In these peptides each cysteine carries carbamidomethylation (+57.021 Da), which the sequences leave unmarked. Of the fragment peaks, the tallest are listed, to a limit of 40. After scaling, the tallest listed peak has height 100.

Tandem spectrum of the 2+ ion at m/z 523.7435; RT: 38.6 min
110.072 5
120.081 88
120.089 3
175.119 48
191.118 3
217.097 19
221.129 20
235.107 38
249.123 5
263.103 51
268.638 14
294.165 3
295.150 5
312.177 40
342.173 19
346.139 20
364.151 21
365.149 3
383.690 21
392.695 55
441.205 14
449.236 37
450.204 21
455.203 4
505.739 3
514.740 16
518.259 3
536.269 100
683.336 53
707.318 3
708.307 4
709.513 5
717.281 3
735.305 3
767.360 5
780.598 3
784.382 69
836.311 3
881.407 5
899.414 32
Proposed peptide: FDTFSHHR
Assignment confidence: confident, 99%
Elemental formula: C47H63N15O13 | Calculated mass: 1045.4730 Da | Explained intensity: 91% | Bonds covered: 7 of 7 | Neutral mass: 1045.472 Da | Order not fixed by the main ion series: none
Fragment assignments: 536.269 -> y4 | 120.081 -> immonium F | 784.382 -> y6 | 392.695 -> y6^2 | 683.336 -> y5 | 263.103 -> b2 | 175.119 -> y1 | 312.177 -> y2 | 235.107 -> a2 | 449.236 -> y3 | 899.414 -> y7 | 383.690 -> y6-H2O^2 | 364.151 -> b3 | 221.129 -> internal TF-CO | 346.139 -> b3-H2O | 342.173 -> y5^2 | 514.740 -> precursor-H2O^2 | 268.638 -> y4^2 | 441.205 -> y7-H2O^2 | 110.072 -> immonium H | 881.407 -> y7-H2O | 295.150 -> y2-NH3 | 249.123 -> internal TF | 767.360 -> y6-NH3 | 707.318 -> a6 | 518.259 -> y4-H2O | 294.165 -> y2-H2O | 735.305 -> b6

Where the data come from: Material from Homo sapiens was analysed. The technique used to fragment the peptides was HCD.